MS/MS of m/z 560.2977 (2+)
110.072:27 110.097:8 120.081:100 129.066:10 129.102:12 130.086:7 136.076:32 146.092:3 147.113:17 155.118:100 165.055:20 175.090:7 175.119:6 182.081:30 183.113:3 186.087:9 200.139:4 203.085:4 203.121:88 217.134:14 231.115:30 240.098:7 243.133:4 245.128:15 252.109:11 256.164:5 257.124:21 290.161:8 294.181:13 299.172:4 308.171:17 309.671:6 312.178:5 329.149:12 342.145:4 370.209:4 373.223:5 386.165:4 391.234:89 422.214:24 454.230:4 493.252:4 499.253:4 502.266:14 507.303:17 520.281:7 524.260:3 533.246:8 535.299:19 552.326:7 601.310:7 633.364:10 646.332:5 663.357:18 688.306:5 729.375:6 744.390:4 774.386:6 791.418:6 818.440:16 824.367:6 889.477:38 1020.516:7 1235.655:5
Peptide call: VMAGQLEPFK (very strong)
Modifications: none | Monoisotopic mass: 1118.5794 Da | Precursor error: +1.3 ppm | Share of listed intensity explained: 54% | Bonds covered: 8 of 9 | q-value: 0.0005 | Protein's organism: Spodoptera frugiperda | Stretches of unproven order: G4-Q5
Peak labels: immonium F (120.081) | int AG (129.066) | y1-H2O (129.102) | y1-NH3 (130.086) | y1 (147.113) | int MA-CO (175.090) | int GQ (186.087) | int MA (203.085) | a2 (203.121) | int PF-CO (217.134) | b2 (231.115) | int LE (243.133) | int PF (245.128) | int AGQ (257.124) | y2 (294.181) | int GQL (299.172) | int AGQL (370.209) | y3-H2O (373.223) | y3 (391.234) | y4-H2O (502.266) | y4 (520.281) | y5 (633.364) | y6-NH3 (744.390) | y7 (818.440) | y8 (889.477) | y9 (1020.516)

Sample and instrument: Species in the dataset: Spodoptera frugiperda and Trichoplusia ni. The sample: strain: Sf21; material: cells; extract: tryptic peptides, high pH reversed-phase prefractionated; method: MaxQuant Andromeda peak list, HCD FTMS. The protein sample was treated with trypsin for digestion. Note that fragments of known charge are reported as if singly charged.